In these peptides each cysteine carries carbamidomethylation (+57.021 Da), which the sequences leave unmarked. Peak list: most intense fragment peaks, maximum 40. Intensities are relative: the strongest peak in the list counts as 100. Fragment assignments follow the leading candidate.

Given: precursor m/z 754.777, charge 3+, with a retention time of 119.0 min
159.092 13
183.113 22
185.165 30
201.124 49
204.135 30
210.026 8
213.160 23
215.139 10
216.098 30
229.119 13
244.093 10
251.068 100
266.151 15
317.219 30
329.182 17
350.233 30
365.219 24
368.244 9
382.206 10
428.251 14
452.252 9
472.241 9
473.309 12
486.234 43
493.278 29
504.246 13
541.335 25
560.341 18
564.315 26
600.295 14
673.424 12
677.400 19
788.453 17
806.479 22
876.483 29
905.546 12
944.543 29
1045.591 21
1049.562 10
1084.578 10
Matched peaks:
204.135 y2 +GK
317.219 y3 +L
473.309 y5 +GV
560.341 y6 +S
673.424 y7 +L
788.453 y8 +D
944.543 y10 +GV
1045.591 y11 +T
213.160 b2 +LV
428.251 b4 +SQ
541.335 b5 +L
806.479 b8 +PPA
905.546 b9 +V
185.165 a2
266.151 internal PPA
329.182 internal SQL
365.219 internal PPAV
493.278 internal PPAVQ
564.315 internal PPAVQA
First choice: LVSQLPPAVQALTGVDLSGVLGK, 99%
Mods: none
Chemical formula: C102H176N26O31
Calculated monoisotopic mass: 2261.2995 Da
Matched intensity: 47%
Bond coverage: 13 of 22

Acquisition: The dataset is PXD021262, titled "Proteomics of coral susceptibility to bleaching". Experimental condition: organism: Montipora capitata; material: coral tissue and skeletal matrix. Digestion of the proteins employed trypsin. The mass spectrometer used was Q Exactive, with HCD as the fragmentation method.